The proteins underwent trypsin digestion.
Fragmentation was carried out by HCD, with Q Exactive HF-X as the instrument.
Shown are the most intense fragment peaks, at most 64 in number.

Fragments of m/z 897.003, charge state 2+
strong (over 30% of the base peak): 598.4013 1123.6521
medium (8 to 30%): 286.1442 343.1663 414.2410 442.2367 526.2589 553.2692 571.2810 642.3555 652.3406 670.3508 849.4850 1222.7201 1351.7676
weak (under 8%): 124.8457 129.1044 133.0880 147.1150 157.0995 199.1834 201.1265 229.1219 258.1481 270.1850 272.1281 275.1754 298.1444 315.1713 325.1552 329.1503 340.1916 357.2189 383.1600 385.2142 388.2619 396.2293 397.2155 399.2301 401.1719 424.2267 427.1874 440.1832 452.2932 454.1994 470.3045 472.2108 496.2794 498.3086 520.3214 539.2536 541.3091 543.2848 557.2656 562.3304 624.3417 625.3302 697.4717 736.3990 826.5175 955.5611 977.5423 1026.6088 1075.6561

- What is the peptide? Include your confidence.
  GDLGVEVPAEEVPIIQK
Match confidence: 99%

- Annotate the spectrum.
  147.1150 (y1), 275.1754 (y2), 388.2619 (y3), 598.4013 (y5), 697.4717 (y6), 826.5175 (y7), 955.5611 (y8), 1123.6521 (y10), 562.3304 (y10++), 1222.7201 (y11), 1351.7676 (y12), 286.1442 (b3), 343.1663 (b4), 442.2367 (b5), 571.2810 (b6), 670.3508 (b7), 129.1044 (y1-H2O), 325.1552 (b4-H2O), 424.2267 (b5-H2O), 553.2692 (b6-H2O), 652.3406 (b7-H2O), 258.1481 (a3), 315.1713 (a4), 414.2410 (a5), 543.2848 (a6), 642.3555 (a7), 157.0995 (internal-GV), 201.1265 (internal-DL-CO), 229.1219 (internal-DL), 270.1850 (internal-LGV), 298.1444 (internal-PAE), 385.2142 (internal-DLGV), 397.2155 (internal-EVPA), 399.2301 (internal-LGVE), 427.1874 (internal-PAEE), 452.2932 (internal-PIIQ), 526.2589 (internal-PAEEV)

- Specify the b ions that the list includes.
  b3, b4, b5, b6 and b7.

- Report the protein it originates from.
  Pyruvate kinase (pyk, A0A1D2LXA8, Brochothrix thermosphacta), residues 246 to 262.

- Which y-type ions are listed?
  y1, y2, y3, y5, y6, y7, y8, y10, y11 and y12.